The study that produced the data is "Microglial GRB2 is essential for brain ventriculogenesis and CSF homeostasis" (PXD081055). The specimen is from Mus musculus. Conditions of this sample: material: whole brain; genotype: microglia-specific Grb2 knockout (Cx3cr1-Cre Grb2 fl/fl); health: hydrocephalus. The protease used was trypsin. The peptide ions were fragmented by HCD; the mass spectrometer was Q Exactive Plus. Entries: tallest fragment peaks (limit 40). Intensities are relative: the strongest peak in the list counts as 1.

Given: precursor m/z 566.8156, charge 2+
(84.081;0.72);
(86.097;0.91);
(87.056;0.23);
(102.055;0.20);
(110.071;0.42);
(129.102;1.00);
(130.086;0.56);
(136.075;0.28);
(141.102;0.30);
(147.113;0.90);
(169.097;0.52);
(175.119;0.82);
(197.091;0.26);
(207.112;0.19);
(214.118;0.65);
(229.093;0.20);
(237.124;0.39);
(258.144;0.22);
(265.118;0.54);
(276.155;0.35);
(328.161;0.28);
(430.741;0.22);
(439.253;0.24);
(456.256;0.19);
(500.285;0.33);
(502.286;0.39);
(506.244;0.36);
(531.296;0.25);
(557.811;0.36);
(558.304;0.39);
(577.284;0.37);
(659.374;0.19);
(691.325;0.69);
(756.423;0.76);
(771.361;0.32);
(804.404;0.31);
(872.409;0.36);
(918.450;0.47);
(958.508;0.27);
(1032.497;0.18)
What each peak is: a2 = 141.102, b2 = 169.097, y1 = 175.119, y8-NH3^2 = 430.741, y8^2 = 439.253, y4 = 456.256, y10^2 = 531.296, precursor-H2O^2 = 557.811, precursor-NH3^2 = 558.304, b10 = 958.508
Interpretation: APSPAPRPPSR - 99%
Modified residues: none; Share of listed intensity explained: 22%; Cleavages seen: 5 of 10; Source protein: G protein-regulated inducer of neurite outgrowth 1 (Gprin1, Q3UNH4); Protein positions: 762-772; Organism: Mus musculus; Neutral mass: 1131.617 Da; Order not shown by the fragments: P4-R7, P8-S10